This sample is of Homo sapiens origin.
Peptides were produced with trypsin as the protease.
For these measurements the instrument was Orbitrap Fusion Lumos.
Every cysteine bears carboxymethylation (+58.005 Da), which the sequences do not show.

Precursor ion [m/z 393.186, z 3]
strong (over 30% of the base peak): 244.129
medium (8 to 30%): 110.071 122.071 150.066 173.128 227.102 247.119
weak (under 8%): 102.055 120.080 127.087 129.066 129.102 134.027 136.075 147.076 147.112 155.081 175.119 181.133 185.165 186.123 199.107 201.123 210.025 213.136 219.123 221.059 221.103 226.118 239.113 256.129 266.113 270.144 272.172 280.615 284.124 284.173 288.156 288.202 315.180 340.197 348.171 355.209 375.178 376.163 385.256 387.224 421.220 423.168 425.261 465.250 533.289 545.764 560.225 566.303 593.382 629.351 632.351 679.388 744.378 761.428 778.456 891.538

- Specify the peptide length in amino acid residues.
  Residues: 10.

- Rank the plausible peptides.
  SCGKDGFHIR
Confidence in the match: 99%

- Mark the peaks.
  imm(H)	110.07
y6	744.38
a2	221.06
y1	175.12
y5	629.35
y2	288.20
y3	425.26
y8²⁺	465.25
imm(F)	120.08
y5²⁺	315.18
y3²⁺	213.14